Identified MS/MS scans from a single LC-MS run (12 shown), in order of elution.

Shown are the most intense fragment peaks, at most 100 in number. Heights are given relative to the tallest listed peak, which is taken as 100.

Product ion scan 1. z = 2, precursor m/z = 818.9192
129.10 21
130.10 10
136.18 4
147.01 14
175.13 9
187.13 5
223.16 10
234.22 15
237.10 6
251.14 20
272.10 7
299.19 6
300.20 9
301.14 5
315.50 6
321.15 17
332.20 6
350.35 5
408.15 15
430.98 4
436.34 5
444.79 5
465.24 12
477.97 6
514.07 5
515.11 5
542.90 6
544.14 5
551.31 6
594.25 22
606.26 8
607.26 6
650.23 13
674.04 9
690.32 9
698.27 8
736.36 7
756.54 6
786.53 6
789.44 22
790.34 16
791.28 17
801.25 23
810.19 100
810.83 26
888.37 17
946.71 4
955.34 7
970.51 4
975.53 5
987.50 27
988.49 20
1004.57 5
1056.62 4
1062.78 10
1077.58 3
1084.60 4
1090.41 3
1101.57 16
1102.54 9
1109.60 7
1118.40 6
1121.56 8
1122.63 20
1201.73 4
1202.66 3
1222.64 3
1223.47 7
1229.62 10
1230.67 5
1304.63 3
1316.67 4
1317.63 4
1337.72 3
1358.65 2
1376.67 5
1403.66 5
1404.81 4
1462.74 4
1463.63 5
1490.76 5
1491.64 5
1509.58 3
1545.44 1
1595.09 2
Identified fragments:
* 147.01 = y1
* 234.22 = y2
* 321.15 = y3
* 408.15 = y4
* 650.23 = y6
* 698.27 = y12²⁺
* 789.44 = b6
* 888.37 = b7
* 987.50 = b8
* 1101.57 = b9
* 1229.62 = b10
* 1316.67 = b11
* 1403.66 = b12
* 129.10 = y1-H2O
* 1222.64 = y11-NH3
* 1491.64 = y13-NH3
* 970.51 = b8-NH3
* 1084.60 = b9-NH3
* 1462.74 = a13
* 810.19 = p-H2O²⁺
* 988.49 = b8+i
* 1102.54 = b9+i
* 1230.67 = b10+i
* 1317.63 = b11+i
* 1404.81 = b12+i
Proposed peptide: QLRFEDVVNQSSSK
Probability correct: 0.98
Modified residues: none
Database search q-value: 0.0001
Stretches of unproven order: Q1-L2, R3-D6

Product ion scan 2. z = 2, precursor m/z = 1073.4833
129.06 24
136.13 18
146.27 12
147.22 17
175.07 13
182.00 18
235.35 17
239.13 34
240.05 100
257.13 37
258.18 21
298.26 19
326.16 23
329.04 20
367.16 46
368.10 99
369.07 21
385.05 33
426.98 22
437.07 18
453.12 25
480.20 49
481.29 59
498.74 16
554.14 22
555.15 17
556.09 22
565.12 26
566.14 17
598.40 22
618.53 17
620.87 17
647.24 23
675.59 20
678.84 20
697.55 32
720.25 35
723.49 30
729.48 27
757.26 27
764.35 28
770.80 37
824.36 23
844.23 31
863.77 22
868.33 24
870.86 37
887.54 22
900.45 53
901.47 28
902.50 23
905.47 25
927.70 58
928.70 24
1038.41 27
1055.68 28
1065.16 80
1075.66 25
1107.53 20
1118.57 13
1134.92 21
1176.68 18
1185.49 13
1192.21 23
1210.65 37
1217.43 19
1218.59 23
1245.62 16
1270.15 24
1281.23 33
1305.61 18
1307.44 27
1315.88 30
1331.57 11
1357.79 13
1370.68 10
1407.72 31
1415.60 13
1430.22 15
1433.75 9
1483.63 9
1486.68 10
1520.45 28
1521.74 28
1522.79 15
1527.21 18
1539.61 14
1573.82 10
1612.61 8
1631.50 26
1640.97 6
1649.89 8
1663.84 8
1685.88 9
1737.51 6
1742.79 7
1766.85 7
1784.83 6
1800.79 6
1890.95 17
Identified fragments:
* 182.00 = y1
* 329.04 = y2
* 1218.59 = y10
* 1305.61 = y11
* 1520.45 = y13
* 257.13 = b2
* 385.05 = b3
* 1245.62 = b11
* 1573.82 = b14
* 1631.50 = y14-NH3
* 239.13 = b2-H2O
* 240.05 = b2-NH3
* 367.16 = b3-H2O
* 368.10 = b3-NH3
* 480.20 = b4-H2O
* 481.29 = b4-NH3
* 824.36 = b7-NH3
* 1800.79 = b16-NH3
* 900.45 = a8 or b16-H2O²⁺
* 136.13 = imm(Y)
* 369.07 = b3-NH3+i
Proposed peptide: QQQIQNTSSTEKAEEDFY
Probability correct: 0.99
Modified residues: none
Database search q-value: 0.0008
Stretches of unproven order: I4-Q5, N6-T7, S9-E11, K12-E14, E15-D16

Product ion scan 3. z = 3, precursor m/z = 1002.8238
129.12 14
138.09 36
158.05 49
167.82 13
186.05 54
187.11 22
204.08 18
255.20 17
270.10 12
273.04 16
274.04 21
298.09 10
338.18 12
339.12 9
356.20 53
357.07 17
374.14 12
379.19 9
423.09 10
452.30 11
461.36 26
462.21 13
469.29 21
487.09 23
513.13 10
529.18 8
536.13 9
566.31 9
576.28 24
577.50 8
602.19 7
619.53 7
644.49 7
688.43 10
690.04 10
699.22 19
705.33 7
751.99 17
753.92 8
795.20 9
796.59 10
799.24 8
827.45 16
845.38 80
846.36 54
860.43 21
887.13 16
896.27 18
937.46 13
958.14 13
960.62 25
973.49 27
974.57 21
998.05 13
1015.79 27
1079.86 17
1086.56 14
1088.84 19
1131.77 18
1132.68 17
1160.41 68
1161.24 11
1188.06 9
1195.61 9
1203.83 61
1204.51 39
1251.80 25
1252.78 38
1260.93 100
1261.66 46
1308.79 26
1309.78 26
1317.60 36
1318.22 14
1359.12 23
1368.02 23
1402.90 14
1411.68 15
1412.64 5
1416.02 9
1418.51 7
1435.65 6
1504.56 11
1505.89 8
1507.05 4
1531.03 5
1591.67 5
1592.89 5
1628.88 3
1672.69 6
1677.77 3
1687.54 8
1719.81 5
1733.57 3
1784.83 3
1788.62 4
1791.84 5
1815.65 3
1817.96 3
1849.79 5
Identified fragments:
* 138.09 = y2²⁺
* 461.36 = y3
* 576.28 = y4
* 845.38 = y7
* 423.09 = y7²⁺
* 973.49 = y8
* 1086.56 = y9
* 1591.67 = y14
* 796.59 = y14²⁺
* 1719.81 = y15
* 860.43 = y15²⁺
* 896.27 = y16²⁺
* 1131.77 = y20²⁺
* 1160.41 = y21²⁺
* 1203.83 = y22²⁺
* 1260.93 = y23²⁺
* 1317.60 = y24²⁺
* 1368.02 = y25²⁺
* 1411.68 = y26²⁺
* 186.05 = b2
* 273.04 = b3
* 374.14 = b4
* 688.43 = b7
* 751.99 = b15²⁺
* 129.12 = y1-H2O
* 827.45 = y7-H2O
* 887.13 = y16-H2O²⁺
* 1251.80 = y23-H2O²⁺
* 356.20 = b4-H2O
* 469.29 = b5-H2O
* 158.05 = a2
* 487.09 = b5 or y8²⁺
* 846.36 = y7+i
* 974.57 = y8+i
Proposed peptide: NASTINSGSQQQAQSMSSIIKPGDDWKK
Probability correct: 0.99
Modified residues: none
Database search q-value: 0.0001
Stretches of unproven order: N1-A2, S9-Q12, M16-I19, P22-D24

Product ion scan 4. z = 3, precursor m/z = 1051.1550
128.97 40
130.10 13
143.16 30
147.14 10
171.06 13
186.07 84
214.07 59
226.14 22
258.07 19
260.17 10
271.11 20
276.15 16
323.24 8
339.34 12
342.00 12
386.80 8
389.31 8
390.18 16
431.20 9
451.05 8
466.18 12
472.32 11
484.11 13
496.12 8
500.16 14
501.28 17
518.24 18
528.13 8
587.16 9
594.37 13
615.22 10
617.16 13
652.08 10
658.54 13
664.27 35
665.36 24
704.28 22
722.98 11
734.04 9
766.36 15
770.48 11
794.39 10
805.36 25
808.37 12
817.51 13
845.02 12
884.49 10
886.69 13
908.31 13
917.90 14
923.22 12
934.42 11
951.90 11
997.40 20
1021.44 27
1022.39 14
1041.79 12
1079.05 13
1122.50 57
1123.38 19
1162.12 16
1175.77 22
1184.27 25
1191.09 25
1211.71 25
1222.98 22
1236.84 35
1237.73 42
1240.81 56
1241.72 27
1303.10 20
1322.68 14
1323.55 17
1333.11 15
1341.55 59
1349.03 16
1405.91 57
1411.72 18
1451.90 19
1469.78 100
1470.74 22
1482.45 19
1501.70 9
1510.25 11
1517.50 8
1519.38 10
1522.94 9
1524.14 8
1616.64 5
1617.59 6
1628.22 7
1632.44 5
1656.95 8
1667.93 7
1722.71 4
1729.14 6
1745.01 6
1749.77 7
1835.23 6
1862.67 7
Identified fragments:
* 147.14 = y1
* 276.15 = y2
* 390.18 = y3
* 518.24 = y4
* 617.16 = y5
* 704.28 = y6
* 805.36 = y7
* 934.42 = y8
* 1021.44 = y9
* 1122.50 = y10
* 1322.68 = y12
* 1341.55 = y24²⁺
* 1405.91 = y25²⁺
* 1469.78 = y27²⁺
* 1519.38 = y28²⁺
* 214.07 = b2
* 271.11 = b3
* 342.00 = b4
* 528.13 = b6
* 386.80 = b8²⁺
* 128.97 = y1-H2O
* 258.07 = y2-H2O
* 1510.25 = y28-H2O²⁺
* 734.04 = b14-H2O²⁺
* 186.07 = a2
* 500.16 = y4-H2O or a6
* 1022.39 = y9+i
* 1123.38 = y10+i
Proposed peptide: NVGAEGEDTNIRDLTEDSITSETSVQNEK
Probability correct: 0.99
Modified residues: none
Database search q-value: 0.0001
Stretches of unproven order: E7-D8, T9-D17, S18-I19

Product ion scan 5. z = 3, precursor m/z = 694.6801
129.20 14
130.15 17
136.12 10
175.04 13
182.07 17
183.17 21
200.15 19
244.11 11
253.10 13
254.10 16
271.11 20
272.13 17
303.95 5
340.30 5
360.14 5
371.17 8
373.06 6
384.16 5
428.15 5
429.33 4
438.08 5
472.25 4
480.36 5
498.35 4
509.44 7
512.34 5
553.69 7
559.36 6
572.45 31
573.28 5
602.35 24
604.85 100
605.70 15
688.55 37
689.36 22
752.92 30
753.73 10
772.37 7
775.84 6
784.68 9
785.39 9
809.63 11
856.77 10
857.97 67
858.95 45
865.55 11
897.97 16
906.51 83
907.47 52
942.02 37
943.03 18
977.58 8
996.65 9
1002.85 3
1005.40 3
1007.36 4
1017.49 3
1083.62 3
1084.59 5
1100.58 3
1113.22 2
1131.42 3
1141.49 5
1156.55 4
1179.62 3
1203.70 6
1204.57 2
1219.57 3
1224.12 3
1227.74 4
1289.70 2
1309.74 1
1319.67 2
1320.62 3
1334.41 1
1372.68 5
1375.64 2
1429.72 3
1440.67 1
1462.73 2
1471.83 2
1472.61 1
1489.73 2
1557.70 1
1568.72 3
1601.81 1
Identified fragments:
* 175.04 = y1
* 303.95 = y2
* 1017.49 = y7
* 509.44 = y7²⁺
* 1203.70 = y9
* 602.35 = y9²⁺
* 1375.64 = y11
* 688.55 = y11²⁺
* 752.92 = y12²⁺
* 809.63 = y13²⁺
* 857.97 = y14²⁺
* 572.45 = y14³⁺
* 906.51 = y15²⁺
* 604.85 = y15³⁺
* 942.02 = y16²⁺
* 977.58 = y17²⁺
* 200.15 = b2
* 271.11 = b3
* 136.12 = b3²⁺
* 182.07 = b2-H2O
* 183.17 = b2-NH3
* 253.10 = b3-H2O
* 254.10 = b3-NH3
* 1204.57 = y9+i
Proposed peptide: QAAPPIEGDSVWEELRER
Probability correct: 0.99
Modified residues: none
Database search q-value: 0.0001
Stretches of unproven order: G8-D9, S10-V11, W12-R16

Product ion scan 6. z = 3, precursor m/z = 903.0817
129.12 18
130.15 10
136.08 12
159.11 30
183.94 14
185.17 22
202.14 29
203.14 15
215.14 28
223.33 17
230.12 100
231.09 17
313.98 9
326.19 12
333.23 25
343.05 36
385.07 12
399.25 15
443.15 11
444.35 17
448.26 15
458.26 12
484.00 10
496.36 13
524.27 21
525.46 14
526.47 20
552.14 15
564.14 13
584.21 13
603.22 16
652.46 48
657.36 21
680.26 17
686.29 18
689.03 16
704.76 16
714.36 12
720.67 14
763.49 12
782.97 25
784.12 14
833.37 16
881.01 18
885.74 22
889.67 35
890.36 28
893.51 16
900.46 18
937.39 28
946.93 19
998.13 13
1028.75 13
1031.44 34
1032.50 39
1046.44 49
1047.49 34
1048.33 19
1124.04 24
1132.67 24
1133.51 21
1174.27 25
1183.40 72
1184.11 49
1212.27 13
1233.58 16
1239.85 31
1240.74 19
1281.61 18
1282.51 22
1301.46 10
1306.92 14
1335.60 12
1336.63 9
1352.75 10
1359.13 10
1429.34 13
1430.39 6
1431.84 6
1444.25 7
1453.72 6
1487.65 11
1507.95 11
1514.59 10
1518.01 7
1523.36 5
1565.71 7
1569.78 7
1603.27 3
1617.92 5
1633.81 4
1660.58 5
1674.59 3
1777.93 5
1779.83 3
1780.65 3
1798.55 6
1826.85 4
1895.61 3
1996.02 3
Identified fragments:
* 333.23 = y2
* 1031.44 = y9
* 1281.61 = y11
* 1565.71 = y13
* 1777.93 = y15
* 889.67 = y15²⁺
* 946.93 = y16²⁺
* 1132.67 = y20²⁺
* 1183.40 = y21²⁺
* 1239.85 = y22²⁺
* 230.12 = b2
* 343.05 = b3
* 444.35 = b4
* 714.36 = b7
* 129.12 = y1-H2O
* 326.19 = b3-NH3
* 704.76 = b13-H2O²⁺
* 1826.85 = b17-H2O
* 202.14 = a2
* 686.29 = a7
* 136.08 = imm(Y)
* 159.11 = imm(W)
Proposed peptide: NDITGNVTDPDHFSYPAETTQAWK
Probability correct: 0.90
Modified residues: none
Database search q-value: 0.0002
Stretches of unproven order: N1-D2, G5-V7, P10-D11, H12-F13, S14-Y15, P16-A22, W23-K24

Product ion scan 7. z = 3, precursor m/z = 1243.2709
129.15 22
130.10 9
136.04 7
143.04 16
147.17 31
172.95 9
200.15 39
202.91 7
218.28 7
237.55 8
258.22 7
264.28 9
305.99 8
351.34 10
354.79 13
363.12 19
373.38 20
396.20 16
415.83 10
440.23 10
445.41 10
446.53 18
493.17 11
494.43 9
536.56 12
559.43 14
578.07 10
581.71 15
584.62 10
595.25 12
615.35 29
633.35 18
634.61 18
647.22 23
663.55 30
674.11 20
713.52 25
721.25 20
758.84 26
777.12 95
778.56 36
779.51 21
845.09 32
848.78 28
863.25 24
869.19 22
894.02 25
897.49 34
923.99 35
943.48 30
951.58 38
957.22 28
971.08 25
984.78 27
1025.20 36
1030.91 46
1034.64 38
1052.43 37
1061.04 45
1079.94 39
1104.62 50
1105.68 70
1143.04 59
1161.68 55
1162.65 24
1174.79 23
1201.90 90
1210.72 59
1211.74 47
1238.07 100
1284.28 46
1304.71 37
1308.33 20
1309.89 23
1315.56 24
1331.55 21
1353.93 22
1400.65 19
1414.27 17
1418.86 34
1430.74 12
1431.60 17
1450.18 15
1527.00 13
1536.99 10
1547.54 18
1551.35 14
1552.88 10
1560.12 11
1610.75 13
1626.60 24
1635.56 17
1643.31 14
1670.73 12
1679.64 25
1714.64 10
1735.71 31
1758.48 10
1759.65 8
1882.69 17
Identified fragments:
* 147.17 = y1
* 373.38 = y3
* 615.35 = y6
* 778.56 = y7
* 1104.62 = y11
* 1161.68 = y12
* 200.15 = b2
* 1353.93 = b12
* 1552.88 = b14
* 777.12 = b14²⁺
* 923.99 = b16²⁺
* 1025.20 = b18²⁺
* 1210.72 = b22²⁺
* 1284.28 = b23²⁺
* 129.15 = y1-H2O
* 136.04 = imm(Y)
* 779.51 = y7+i
* 1162.65 = y12+i
Proposed peptide: KAPSRLNSEEQLAQYMSDAGNEFGPGTAYGNALIK
Probability correct: 0.90
Modified residues: none
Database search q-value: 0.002
Stretches of unproven order: K1-A2, P3-L12, A13-Q14, Y15-M16, S17-D18, A19-E22, P25-A28, G30-A32

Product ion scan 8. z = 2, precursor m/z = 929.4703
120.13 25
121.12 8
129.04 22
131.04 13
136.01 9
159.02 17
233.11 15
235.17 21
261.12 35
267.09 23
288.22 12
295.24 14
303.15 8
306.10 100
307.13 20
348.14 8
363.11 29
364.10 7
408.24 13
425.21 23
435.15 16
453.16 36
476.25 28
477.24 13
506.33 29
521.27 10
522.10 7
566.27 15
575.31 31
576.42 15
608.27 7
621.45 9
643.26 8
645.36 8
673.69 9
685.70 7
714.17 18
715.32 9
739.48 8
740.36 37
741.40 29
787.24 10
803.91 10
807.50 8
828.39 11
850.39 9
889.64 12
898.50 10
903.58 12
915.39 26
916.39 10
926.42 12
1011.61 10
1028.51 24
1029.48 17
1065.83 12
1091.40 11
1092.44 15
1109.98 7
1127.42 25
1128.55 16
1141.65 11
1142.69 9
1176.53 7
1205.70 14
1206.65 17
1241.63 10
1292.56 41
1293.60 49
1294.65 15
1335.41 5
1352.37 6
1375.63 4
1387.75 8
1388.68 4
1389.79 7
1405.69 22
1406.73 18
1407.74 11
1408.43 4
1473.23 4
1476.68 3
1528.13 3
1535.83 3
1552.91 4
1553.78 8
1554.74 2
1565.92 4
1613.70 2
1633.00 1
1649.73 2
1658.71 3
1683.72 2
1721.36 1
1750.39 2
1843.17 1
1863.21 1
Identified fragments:
* 506.33 = y4
* 643.26 = y5
* 740.36 = y6
* 903.58 = y7
* 1091.40 = y9
* 1205.70 = y10
* 1292.56 = y11
* 1405.69 = y12
* 1552.91 = y13
* 850.39 = y14²⁺
* 159.02 = b2
* 306.10 = b3
* 453.16 = b4
* 566.27 = b5
* 1387.75 = y12-H2O
* 1535.83 = y13-NH3
* 288.22 = b3-H2O
* 435.15 = b4-H2O
* 1335.41 = b12-NH3
* 131.04 = a2
* 425.21 = a4
* 120.13 = imm(F)
* 136.01 = imm(Y)
* 1406.73 = y12+i
Proposed peptide: SAFFLSNGMYPHKLVF
Probability correct: 0.99
Modified residues: none
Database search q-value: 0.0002
Stretches of unproven order: S1-A2, G8-M9, K13-F16

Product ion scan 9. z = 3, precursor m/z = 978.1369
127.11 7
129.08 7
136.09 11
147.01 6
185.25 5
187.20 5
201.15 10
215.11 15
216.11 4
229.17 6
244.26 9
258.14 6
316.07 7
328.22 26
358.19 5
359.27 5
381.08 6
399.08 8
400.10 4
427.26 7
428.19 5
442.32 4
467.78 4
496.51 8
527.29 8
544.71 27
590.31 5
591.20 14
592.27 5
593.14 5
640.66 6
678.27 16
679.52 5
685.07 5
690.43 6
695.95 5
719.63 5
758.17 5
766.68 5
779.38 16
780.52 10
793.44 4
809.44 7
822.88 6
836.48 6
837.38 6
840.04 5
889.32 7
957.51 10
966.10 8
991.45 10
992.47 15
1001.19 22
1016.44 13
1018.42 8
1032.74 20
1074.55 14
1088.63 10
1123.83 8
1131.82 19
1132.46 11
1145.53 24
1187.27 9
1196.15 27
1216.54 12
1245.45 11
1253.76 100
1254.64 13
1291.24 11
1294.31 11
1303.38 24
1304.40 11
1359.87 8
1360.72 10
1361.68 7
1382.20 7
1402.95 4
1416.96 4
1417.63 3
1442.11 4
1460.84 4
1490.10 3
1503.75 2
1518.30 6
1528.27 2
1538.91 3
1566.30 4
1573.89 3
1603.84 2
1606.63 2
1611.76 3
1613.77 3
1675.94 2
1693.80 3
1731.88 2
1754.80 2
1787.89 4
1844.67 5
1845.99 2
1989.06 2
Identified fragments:
* 678.27 = y6
* 779.38 = y7
* 991.45 = y9
* 496.51 = y9²⁺
* 1088.63 = y10
* 544.71 = y10²⁺
* 1145.53 = y11
* 1216.54 = y12
* 836.48 = y16²⁺
* 957.51 = y18²⁺
* 1001.19 = y19²⁺
* 1074.55 = y20²⁺
* 1131.82 = y21²⁺
* 1196.15 = y22²⁺
* 1253.76 = y23²⁺
* 1303.38 = y24²⁺
* 1359.87 = y25²⁺
* 215.11 = b2
* 328.22 = b3
* 427.26 = b4
* 1417.63 = b12
* 1603.84 = b14
* 1787.89 = b16
* 1187.27 = y22-H2O²⁺
* 1294.31 = y24-H2O²⁺
* 793.44 = b14-H2O²⁺
* 187.20 = a2
* 992.47 = y19-NH3²⁺ or y19-H2O²⁺
* 136.09 = imm(Y)
* 780.52 = y7+i
Proposed peptide: VDLVDENFSELRGEIAGPPDTPYEGGR
Probability correct: 0.99
Modified residues: none
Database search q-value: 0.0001
Stretches of unproven order: V1-D2, E10-L11, G13-E14, P19-D20, P22-R27

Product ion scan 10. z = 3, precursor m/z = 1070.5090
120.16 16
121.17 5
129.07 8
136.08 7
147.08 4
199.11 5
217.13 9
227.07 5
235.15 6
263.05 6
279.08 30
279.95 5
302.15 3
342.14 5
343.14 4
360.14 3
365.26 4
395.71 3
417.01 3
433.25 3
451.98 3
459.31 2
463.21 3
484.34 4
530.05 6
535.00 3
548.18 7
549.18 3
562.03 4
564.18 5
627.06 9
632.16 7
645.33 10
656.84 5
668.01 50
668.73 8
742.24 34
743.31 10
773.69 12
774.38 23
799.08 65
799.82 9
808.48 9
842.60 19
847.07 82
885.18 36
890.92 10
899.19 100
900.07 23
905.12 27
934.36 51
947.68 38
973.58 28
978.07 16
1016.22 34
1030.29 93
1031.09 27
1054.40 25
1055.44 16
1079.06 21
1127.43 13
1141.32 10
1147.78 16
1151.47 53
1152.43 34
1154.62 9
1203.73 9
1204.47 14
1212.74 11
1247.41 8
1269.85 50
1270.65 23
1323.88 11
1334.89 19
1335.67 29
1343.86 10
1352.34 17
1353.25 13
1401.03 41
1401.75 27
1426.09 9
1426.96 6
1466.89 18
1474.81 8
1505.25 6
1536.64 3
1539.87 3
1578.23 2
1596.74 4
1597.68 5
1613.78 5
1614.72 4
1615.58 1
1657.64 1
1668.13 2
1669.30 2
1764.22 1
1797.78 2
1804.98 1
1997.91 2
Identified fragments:
* 279.08 = y2
* 1054.40 = y9
* 1151.47 = y10
* 1401.75 = y12
* 1613.78 = y14
* 1323.88 = y24²⁺
* 1352.34 = y25²⁺
* 1426.09 = y26²⁺
* 263.05 = b2
* 360.14 = b3
* 564.18 = b5
* 774.38 = b7
* 1596.74 = b15
* 799.08 = b15²⁺
* 847.07 = b16²⁺
* 905.12 = b17²⁺
* 973.58 = b18²⁺
* 1030.29 = b19²⁺
* 1127.43 = b21²⁺
* 1204.47 = b23²⁺
* 1401.03 = b26²⁺
* 934.36 = b26³⁺
* 978.07 = b27³⁺
* 1539.87 = b28²⁺
* 342.14 = b3-H2O
* 235.15 = a2
* 136.08 = imm(Y)
* 1055.44 = y9+i
* 1152.43 = y10+i
* 1597.68 = b15+i
* 1614.72 = y14+i
Proposed peptide: FDPFGPIGSGRPRPDPDHLPPPGYDDMFL
Probability correct: 0.99
Modified residues: none
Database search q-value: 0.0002
Stretches of unproven order: F1-D2, P6-I7, G8-D15, P22-G23, Y24-D26

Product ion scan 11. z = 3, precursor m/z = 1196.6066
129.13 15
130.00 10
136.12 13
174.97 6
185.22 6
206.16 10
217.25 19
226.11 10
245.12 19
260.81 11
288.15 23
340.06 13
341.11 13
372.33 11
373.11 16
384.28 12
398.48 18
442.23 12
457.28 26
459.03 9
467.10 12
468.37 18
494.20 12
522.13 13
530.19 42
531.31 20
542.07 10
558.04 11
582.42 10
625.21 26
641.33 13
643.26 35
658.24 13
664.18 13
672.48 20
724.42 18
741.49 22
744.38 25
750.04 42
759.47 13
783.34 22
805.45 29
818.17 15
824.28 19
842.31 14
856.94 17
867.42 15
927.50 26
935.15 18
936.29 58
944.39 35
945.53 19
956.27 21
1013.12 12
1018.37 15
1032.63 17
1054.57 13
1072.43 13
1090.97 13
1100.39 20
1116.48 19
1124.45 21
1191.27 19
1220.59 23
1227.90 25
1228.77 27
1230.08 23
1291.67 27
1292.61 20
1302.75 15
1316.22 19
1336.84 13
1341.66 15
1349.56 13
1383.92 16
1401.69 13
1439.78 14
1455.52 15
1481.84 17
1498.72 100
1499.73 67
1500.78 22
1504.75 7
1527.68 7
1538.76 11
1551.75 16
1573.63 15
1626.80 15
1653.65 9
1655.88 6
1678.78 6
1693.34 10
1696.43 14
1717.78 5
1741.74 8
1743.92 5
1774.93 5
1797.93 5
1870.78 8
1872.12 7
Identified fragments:
* 174.97 = y1
* 288.15 = y2
* 530.19 = y4
* 643.26 = y5
* 744.38 = y6
* 944.39 = y8
* 1498.72 = y13
* 750.04 = y13²⁺
* 1626.80 = y14
* 1870.78 = y16
* 936.29 = y16²⁺
* 1743.92 = y32²⁺
* 759.47 = b7
* 1018.37 = b10
* 1717.78 = b17
* 842.31 = b8-H2O
* 1797.93 = b18-NH3
* 1401.69 = y12 or b14
* 531.31 = y4+i
* 945.53 = y8+i
* 1499.73 = y13+i
Proposed peptide: TSNPFLVTGTPNATTTNPFQPNQQSSLTLNQLR
Probability correct: 0.90
Modified residues: none
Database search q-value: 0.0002
Stretches of unproven order: S2-V7, T8-T10, P11-N17, P18-F19, P21-S25, S26-L27, N30-Q31

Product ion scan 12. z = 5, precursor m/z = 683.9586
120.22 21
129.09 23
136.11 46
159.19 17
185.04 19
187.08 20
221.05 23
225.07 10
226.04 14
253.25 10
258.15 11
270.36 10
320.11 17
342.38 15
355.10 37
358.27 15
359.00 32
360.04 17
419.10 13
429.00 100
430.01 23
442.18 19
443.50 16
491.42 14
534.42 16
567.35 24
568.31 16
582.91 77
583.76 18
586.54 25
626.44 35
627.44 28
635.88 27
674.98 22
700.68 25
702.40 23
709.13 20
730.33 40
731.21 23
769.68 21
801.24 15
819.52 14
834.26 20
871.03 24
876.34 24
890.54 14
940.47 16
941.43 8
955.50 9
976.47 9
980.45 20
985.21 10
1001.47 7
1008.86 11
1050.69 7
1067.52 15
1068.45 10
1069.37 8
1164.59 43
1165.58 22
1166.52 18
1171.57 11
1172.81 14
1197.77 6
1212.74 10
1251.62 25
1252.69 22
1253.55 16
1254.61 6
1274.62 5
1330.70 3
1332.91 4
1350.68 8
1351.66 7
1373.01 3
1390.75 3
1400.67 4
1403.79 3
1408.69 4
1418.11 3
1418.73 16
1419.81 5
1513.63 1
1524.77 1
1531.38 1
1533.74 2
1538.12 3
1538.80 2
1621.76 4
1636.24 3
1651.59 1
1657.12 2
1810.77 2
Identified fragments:
* 980.45 = y8
* 1067.52 = y9
* 534.42 = y9²⁺
* 1164.59 = y10
* 582.91 = y10²⁺
* 1251.62 = y11
* 626.44 = y11²⁺
* 1350.68 = y12
* 270.36 = b2
* 567.35 = b5
* 730.33 = b6
* 955.50 = b8
* 1171.57 = b10
* 586.54 = b10²⁺
* 635.88 = b11²⁺
* 940.47 = b16²⁺
* 129.09 = y1-H2O
* 258.15 = y2-H2O
* 1050.69 = y9-NH3
* 253.25 = b2-NH3
* 702.40 = a6
* 120.22 = imm(F)
* 136.11 = imm(Y)
* 731.21 = b6+i
* 1068.45 = y9+i
* 1165.58 = y10+i
* 1351.66 = y12+i
Proposed peptide: LRPLSYPQTDVFLVCFSVVSPSSFENVKEK
Probability correct: 0.99
Modified residues: none
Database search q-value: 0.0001
Stretches of unproven order: L1-R2, P3-S5, P7-Q8, T9-D10, F12-F16, S17-V18, S23-K30

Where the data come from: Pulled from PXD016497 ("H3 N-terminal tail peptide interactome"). The origin of the sample is Xenopus laevis. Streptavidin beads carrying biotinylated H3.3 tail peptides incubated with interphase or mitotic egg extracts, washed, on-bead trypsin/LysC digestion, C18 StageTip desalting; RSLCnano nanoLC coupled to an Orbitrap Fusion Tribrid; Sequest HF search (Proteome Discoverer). Conditions of this sample: material: egg extract; extract: biotinylated H3.3 N-terminal tail peptide pull-down, streptavidin beads. For digestion, trypsin was used. The peptide ions were fragmented by HCD. Expect fragment mass errors of up to 0.5 m/z.